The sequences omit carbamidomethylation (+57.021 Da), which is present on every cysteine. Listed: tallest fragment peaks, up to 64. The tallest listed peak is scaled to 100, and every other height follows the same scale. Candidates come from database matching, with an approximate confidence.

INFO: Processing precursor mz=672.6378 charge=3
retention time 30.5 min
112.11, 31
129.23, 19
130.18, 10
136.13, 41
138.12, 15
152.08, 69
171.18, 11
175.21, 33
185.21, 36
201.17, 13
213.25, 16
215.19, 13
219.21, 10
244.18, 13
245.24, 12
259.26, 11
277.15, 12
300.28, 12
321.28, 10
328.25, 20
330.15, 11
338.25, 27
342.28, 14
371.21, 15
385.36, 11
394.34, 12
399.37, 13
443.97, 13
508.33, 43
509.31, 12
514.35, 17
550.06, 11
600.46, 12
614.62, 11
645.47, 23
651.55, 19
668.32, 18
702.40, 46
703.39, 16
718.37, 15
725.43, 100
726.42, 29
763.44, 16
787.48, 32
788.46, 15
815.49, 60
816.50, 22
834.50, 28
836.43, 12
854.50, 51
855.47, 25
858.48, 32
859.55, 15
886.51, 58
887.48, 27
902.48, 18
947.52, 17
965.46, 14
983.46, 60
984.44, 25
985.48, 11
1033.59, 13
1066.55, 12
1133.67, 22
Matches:
* IRDEMGLAM[Oxidation]EEGCGIYR 0.99
Chemical formula: C82H134N24O29S3; Matched intensity: 54%; From protein: Fumarate reductase flavoprotein subunit (frdA, P00363); Location: 452-468; Organism: Escherichia coli; Measured neutral mass: 2014.892 Da; Order taken from the database: I1-D3, G14-I15
Assigned peaks:
112.11, 31 (?)
129.23, 19 (?)
130.18, 10 (?)
136.13, 41 (Y immonium)
138.12, 15 (?)
152.08, 69 (?)
171.18, 11 (?)
175.21, 33 (y1)
185.21, 36 (?)
201.17, 13 (?)
213.25, 16 (?)
215.19, 13 (?)
219.21, 10 (?)
244.18, 13 (?)
245.24, 12 (?)
259.26, 11 (?)
277.15, 12 (?)
300.28, 12 (?)
321.28, 10 (?)
328.25, 20 (?)
330.15, 11 (?)
338.25, 27 (y2)
342.28, 14 (?)
371.21, 15 (?)
385.36, 11 (b3)
394.34, 12 (?)
399.37, 13 (?)
443.97, 13 (b8++)
508.33, 43 (y4)
509.31, 12 (y4 isotope)
514.35, 17 (b4)
550.06, 11 (?)
600.46, 12 (?)
614.62, 11 (?)
645.47, 23 (b5)
651.55, 19 (?)
668.32, 18 (y5)
702.40, 46 (b6)
703.39, 16 (b6 isotope)
718.37, 15 (?)
725.43, 100 (y6)
726.42, 29 (y6 isotope)
763.44, 16 (?)
787.48, 32 (a7)
788.46, 15 (?)
815.49, 60 (b7)
816.50, 22 (?)
834.50, 28 (?)
836.43, 12 (y7-H2O)
854.50, 51 (y7)
855.47, 25 (y7 isotope)
858.48, 32 (?)
859.55, 15 (?)
886.51, 58 (b8)
887.48, 27 (b8 isotope)
902.48, 18 (?)
947.52, 17 (?)
965.46, 14 (y8-H2O)
983.46, 60 (y8)
984.44, 25 (y8 isotope)
985.48, 11 (?)
1033.59, 13 (b9)
1066.55, 12 (?)
1133.67, 22 (?)

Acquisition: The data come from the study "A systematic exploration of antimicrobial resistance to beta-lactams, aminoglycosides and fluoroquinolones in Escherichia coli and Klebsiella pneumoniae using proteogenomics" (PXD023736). Derived from Escherichia coli. Recorded for this sample: material: cell pellet; medium: Mueller-Hinton II broth; time: overnight culture. The proteins underwent trypsin digestion. Which instrument and fragmentation? Orbitrap Fusion Lumos and HCD. Fragment tolerance: 0.5 m/z.